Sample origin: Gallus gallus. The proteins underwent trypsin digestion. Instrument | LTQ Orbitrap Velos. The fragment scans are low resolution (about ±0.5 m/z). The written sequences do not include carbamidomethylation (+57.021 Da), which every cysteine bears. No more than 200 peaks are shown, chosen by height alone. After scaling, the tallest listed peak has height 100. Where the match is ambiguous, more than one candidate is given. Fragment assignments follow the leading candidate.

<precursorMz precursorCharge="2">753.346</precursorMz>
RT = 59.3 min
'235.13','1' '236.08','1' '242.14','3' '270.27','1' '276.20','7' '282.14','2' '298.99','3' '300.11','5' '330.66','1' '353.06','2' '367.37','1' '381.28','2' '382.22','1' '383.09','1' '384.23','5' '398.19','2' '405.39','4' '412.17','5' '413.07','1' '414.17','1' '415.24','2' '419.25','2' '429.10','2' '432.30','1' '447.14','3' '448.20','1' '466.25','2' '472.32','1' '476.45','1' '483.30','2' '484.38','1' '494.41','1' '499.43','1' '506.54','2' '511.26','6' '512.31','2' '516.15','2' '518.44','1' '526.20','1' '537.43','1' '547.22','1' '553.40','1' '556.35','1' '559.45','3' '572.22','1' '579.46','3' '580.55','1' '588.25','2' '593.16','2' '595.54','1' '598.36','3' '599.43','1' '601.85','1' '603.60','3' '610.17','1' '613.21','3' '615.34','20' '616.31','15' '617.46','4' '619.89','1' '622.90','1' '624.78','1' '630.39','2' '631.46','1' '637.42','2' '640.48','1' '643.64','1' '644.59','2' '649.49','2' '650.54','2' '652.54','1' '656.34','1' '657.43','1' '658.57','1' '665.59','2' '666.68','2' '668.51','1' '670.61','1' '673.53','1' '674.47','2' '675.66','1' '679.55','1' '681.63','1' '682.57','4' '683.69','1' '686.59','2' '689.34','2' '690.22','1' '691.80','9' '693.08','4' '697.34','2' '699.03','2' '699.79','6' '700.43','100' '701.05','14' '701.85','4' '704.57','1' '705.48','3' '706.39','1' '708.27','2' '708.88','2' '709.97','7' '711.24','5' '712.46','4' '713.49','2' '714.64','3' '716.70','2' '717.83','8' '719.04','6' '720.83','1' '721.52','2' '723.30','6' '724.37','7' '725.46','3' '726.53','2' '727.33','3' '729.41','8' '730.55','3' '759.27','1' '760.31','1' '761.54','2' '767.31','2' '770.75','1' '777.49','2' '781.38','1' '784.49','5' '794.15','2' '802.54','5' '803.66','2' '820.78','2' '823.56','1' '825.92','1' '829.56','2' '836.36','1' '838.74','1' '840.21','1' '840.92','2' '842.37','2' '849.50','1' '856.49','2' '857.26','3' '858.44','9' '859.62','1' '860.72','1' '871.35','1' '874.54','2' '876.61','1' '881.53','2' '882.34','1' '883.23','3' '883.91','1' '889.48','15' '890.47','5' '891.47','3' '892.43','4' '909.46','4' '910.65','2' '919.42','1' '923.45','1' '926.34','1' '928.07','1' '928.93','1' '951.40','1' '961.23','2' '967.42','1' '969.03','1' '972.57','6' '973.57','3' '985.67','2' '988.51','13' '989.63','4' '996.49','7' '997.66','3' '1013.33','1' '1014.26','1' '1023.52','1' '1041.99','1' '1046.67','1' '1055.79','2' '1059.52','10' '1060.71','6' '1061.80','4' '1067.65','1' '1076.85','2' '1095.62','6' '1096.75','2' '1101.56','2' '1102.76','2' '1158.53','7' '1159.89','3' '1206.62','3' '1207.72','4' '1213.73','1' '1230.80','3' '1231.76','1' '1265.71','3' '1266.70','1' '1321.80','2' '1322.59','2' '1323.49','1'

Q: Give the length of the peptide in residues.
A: Its length is 13 residues.

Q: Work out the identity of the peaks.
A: 615.34 -> y5; 701.05 -> y12-H2O 2+; 988.51 -> b9; 1059.52 -> y9; 858.44 -> y7; 729.41 -> y6; 276.20 -> y2; 972.57 -> y8; 1060.71 -> y9 M+1; 300.11 -> b3; 989.63 -> b9 M+1; 973.57 -> y8 M+1; 730.55 -> y6 M+1; 447.14 -> b4; 598.36 -> y5-NH3; 1206.62 -> y10; 516.15 -> b5-H2O; 282.14 -> b3-H2O; 1101.56 -> b10; 419.25 -> a4; 859.62 -> y7 M+1; 599.43 -> y5-NH3 M+1

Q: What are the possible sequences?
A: SPDFSNENPLETR (firm, 99%)

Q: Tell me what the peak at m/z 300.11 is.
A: m/z 300.11: b3, the first 3 residues (SPD), charge 1+.